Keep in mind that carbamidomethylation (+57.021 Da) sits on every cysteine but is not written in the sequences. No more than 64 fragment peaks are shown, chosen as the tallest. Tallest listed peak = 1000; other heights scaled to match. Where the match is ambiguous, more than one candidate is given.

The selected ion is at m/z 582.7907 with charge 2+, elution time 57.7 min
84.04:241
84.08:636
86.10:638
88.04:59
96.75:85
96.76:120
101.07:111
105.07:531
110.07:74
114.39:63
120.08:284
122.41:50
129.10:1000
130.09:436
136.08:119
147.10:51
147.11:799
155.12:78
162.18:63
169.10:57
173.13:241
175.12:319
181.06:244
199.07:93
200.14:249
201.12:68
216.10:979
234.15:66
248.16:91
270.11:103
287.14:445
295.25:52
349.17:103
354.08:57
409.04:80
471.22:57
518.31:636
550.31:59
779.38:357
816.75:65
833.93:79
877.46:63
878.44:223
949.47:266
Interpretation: SQAVTESIDSK (99%)
PTMs: none | Chemical formula: C47H81N13O21 | Share of listed intensity explained: 63% | Bonds covered: 6 of 10 | Protein match: Myosin motor domain-containing protein (TRIADDRAFT_20764, B3RQ46) | Position in protein: 12-22 | Order not shown by the fragments: S1-Q2, T5-I8
Assigned peaks: 84.04 is E-18 immonium | 84.08 is K-17 immonium | 86.10 is L/I immonium | 88.04 is D immonium | 101.07 is Q immonium | 129.10 is y(1)-18 | 130.09 is y(1)-17 | 147.11 is y(1) | 173.13 is internal VT-28 | 199.07 is b(2)-17 | 201.12 is internal VT | 216.10 is b(2) | 234.15 is y(2) | 270.11 is b(3)-17 | 287.14 is b(3) | 349.17 is y(3) | 779.38 is y(7) | 878.44 is y(8)

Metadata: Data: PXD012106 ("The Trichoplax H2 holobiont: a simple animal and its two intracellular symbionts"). Sample: Trichoplax sp. H2. Sample conditions: material: whole animals. The protease used was trypsin. Instrument used: Q Exactive. Fragmentation used: HCD.